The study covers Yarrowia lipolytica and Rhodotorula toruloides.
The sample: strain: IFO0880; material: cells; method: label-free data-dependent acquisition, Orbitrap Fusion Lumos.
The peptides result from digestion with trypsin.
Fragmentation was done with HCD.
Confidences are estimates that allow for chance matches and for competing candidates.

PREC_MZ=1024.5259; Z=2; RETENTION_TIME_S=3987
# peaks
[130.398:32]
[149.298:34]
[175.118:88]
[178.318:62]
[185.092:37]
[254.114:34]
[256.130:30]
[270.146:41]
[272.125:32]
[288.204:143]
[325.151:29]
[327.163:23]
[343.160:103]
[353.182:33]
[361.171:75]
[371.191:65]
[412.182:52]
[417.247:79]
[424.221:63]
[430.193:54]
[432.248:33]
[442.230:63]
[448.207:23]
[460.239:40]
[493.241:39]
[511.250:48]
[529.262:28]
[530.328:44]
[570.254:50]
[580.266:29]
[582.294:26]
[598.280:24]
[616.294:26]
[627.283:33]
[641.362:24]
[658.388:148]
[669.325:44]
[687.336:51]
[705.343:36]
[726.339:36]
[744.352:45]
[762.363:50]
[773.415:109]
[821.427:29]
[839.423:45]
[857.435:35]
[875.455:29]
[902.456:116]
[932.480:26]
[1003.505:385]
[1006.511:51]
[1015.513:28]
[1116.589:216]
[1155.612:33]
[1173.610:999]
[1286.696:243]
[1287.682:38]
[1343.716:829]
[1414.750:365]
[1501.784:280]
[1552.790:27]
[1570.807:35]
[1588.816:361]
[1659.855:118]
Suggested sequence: VSTTASSAGLGLTEDQLELR
Estimated confidence: 99%
Mods: none
Error: -3.0 ppm
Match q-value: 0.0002
Peptide ends: one end was not made by the enzyme
Order not shown by the fragments: V1-T4
Peak annotations: y1 175.118; b3-H2O 270.146; y2 288.204; STTA internal 361.171; b4-H2O 371.191; y3 417.247; a5 432.248; b5-H2O 442.230; b5 460.239; b6-H2O 529.262; y4 530.328; b7-H2O 616.294; y5-NH3 641.362; y5 658.388; b8-H2O 687.336; b8 705.343; b9-H2O 744.352; b9 762.363; y6 773.415; y16-H2O++ 821.427; b10-H2O 857.435; b10 875.455; y7 902.456; y8 1003.505; y9 1116.589; y10 1173.610; y11 1286.696; y12 1343.716; y13 1414.750; y14 1501.784; y15-H2O 1570.807; y15 1588.816; y16 1659.855